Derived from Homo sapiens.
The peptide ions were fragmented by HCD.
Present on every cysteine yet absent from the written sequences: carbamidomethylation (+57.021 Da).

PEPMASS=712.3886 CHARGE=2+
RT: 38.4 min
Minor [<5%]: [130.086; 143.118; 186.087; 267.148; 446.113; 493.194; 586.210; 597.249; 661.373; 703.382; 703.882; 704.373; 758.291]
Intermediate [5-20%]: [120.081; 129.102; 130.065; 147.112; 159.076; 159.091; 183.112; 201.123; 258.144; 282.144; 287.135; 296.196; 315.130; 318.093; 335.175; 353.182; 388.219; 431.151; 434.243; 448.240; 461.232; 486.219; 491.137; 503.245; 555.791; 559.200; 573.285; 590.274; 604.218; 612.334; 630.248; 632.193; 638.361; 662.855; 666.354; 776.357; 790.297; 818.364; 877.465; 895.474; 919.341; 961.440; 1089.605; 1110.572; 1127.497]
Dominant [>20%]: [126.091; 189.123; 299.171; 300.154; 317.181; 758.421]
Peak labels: [(147.112, "y1 +K"), (335.175, "y3 +GM"), (434.243, "y4 +V"), (661.373, "y6 +NI"), (758.421, "y7 +P"), (895.474, "y8 +H"), (448.240, "y8++"), (1110.572, "y10 +SQ"), (555.791, "y10++"), (612.334, "y11++ +L"), (662.855, "y12++ +T"), (201.123, "b2 +VT"), (666.354, "b6"), (877.465, "b8 +PN"), (1089.605, "b10 +IV"), (129.102, "y1-H2O"), (130.086, "y1-NH3"), (183.112, "b2-H2O"), (296.196, "b3-H2O"), (638.361, "a6"), (703.382, "precursor-H2O++"), (703.882, "precursor-NH3++")]
Peptide: VTLSQHPNIVGMK (secure, 99%)
Formula: C62H106N18O18S | Monoisotopic mass: 1422.7653 Da | Precursor error: -1.9 ppm | From protein: 4-hydroxy-2-oxoglutarate aldolase, mitochondrial (HOGA1, Q86XE5) | Neutral mass: 1422.763 Da | Order not fixed by the main ion series: S4-Q5, G11-M12